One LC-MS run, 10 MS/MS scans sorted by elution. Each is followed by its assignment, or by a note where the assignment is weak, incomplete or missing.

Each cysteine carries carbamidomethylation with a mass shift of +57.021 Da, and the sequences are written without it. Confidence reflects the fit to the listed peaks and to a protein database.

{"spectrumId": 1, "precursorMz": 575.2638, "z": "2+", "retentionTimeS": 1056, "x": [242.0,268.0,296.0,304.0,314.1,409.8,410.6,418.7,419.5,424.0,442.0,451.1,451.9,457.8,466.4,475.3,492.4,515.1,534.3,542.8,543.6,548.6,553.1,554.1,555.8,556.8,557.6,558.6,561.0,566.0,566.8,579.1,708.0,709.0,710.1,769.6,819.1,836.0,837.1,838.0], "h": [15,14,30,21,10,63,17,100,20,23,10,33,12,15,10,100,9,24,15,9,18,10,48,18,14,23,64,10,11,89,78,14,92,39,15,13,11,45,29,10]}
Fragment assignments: 296.0 (b3-18); 304.0 (y2); 314.1 (b3); 418.7 (y6^2); 424.0 (b4-18); 442.0 (b4); 451.1 (y3); 451.9 (y3 isotope); 475.3 (y7^2); 553.1 (b5-18); 561.0 (y4-18); 566.0 (precursor-18^2); 579.1 (y4); 708.0 (y5); 709.0 (y5 isotope); 819.1 (y6-17); 836.0 (y6); 837.1 (y6 isotope)
Candidates, best first:
1. EAIQEQM(ox)ER, very likely
Molecular formula: C45H76N14O19S
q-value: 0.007
Stretches of unproven order: E1-A2, E8-R9

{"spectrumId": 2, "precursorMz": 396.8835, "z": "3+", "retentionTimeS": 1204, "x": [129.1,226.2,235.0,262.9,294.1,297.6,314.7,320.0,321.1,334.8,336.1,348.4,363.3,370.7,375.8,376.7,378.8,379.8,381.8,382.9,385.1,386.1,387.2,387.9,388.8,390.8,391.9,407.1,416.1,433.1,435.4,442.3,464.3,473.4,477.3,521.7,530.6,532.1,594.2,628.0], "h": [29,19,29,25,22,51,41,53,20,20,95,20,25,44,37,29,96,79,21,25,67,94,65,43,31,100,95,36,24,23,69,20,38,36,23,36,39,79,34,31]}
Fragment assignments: 129.1 (y1-18); 226.2 (y2-18); 314.7 (y6^2); 320.0 (b3); 348.4 (b10^3); 378.8 (y7^2); 390.8 (precursor-18^3); 416.1 (y4 or b4-17); 433.1 (b4); 435.4 (y8^2); 473.4 (b9^2); 521.7 (b10^2)
Candidates, best first:
1. (pyro)-QAHLKPDTAPK, likely

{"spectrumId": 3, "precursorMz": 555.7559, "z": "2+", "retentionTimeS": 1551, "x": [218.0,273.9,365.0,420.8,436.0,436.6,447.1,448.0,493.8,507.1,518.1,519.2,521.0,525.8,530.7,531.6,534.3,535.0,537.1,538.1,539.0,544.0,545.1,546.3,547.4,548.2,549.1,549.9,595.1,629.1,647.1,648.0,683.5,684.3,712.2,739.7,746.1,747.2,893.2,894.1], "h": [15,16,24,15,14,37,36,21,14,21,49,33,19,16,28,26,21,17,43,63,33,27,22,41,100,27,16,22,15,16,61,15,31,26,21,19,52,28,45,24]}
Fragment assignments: 218.0 (b2); 365.0 (b3); 447.1 (y3); 518.1 (y4); 546.3 (precursor-18^2); 547.4 (precursor-17^2); 629.1 (y5-18); 647.1 (y5); 648.0 (y5 isotope); 746.1 (y6); 747.2 (y6 isotope); 893.2 (y7); 894.1 (y7 isotope)
Candidates, best first:
1. GCFVEAYHK, likely

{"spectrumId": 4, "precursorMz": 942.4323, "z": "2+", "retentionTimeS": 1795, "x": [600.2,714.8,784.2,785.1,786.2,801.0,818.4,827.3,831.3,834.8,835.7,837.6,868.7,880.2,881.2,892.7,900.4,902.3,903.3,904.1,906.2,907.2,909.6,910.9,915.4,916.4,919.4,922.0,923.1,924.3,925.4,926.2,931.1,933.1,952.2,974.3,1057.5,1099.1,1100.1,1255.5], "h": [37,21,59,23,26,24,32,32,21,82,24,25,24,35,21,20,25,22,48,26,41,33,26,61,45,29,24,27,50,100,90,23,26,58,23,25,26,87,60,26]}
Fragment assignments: -
Candidates, best first: no reliable match

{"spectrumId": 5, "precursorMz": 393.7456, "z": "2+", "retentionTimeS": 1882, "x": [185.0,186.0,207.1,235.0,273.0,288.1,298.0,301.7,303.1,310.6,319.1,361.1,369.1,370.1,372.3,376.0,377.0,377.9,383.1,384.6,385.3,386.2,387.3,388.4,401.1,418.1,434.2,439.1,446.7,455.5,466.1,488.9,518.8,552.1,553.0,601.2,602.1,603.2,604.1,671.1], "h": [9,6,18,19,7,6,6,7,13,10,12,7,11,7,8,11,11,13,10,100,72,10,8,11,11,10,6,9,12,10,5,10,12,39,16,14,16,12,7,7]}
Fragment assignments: 185.0 (b2); 298.0 (b3); 301.7 (y5^2); 303.1 (y2); 384.6 (precursor-18^2); 466.1 (b5-18); 602.1 (y5); 671.1 (y6-18)
Candidates, best first:
1. PSISVKR, long shot
2. ALLAVSGR, long shot
Another sequence also explains some of the peaks.

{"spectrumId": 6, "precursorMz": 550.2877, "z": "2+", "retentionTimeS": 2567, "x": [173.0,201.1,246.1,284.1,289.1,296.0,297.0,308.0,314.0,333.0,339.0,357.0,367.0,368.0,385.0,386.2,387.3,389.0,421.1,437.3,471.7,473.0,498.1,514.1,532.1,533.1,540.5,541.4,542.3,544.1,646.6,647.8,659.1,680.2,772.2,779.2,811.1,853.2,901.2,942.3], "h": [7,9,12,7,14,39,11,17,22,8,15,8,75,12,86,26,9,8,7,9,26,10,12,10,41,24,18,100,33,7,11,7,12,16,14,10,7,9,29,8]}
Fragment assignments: -
Candidates, best first: no confident match

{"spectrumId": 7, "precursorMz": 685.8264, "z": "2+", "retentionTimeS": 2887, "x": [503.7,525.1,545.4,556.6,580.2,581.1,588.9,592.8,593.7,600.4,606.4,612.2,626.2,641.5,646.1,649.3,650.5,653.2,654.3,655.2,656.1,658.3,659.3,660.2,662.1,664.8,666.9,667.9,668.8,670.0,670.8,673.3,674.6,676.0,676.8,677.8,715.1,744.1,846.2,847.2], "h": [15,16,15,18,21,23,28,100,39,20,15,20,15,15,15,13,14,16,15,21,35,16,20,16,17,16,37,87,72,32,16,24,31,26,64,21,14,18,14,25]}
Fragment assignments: -
Candidates, best first: unknown

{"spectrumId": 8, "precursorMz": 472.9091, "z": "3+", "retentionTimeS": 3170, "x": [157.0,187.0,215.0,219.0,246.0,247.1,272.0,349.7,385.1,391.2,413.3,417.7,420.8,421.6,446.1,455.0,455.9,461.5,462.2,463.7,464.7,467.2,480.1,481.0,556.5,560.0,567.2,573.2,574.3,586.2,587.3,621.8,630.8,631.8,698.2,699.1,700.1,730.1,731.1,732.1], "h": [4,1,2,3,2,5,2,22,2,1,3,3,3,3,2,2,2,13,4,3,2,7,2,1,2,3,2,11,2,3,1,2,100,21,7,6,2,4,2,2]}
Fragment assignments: 157.0 (b2); 573.2 (b5); 574.3 (b5 isotope); 586.2 (b10^2); 630.8 (y10^2)
Candidates, best first:
1. GVDWDRLEAEVK, very likely
Molecular formula: C62H97N17O21
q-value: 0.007
Stretches of unproven order: G1-V2, D3-D5, R6-E10, V11-K12

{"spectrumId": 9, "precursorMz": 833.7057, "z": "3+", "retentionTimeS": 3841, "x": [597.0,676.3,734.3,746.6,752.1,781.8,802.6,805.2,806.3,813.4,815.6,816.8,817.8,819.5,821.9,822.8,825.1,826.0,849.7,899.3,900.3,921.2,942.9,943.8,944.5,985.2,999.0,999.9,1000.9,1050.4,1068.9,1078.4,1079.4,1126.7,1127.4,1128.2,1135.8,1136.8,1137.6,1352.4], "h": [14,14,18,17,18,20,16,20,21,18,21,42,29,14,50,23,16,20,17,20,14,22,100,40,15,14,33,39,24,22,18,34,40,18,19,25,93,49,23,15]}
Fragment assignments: 781.8 (b14^2); 805.2 (y13^2); 899.3 (y15^2); 942.9 (y16^2); 999.9 (y17^2); 1050.4 (y18^2); 1078.4 (y19^2); 1135.8 (y20^2)
Candidates, best first:
1. DLDGTISTSFLHCDVTNETDMK, very likely
Molecular formula: C103H163N27O41S2
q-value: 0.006
Stretches of unproven order: D1-L2, T8-S9, F10-D14, V15-K22

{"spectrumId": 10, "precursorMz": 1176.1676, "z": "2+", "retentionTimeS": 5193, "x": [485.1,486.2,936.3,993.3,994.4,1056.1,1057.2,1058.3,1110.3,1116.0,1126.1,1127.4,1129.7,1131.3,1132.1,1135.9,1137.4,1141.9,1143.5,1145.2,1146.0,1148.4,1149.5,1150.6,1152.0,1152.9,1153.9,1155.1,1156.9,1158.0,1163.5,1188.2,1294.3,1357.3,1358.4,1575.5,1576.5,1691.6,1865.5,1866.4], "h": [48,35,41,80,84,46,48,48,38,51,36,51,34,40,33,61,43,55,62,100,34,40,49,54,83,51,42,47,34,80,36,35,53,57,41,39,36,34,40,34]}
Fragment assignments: -
Candidates, best first: unassigned

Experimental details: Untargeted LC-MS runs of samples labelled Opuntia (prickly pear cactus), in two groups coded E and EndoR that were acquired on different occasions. Digestion enzyme: trypsin. MS/MS fragmentation: CID. Expect fragment mass errors of up to 0.5 m/z.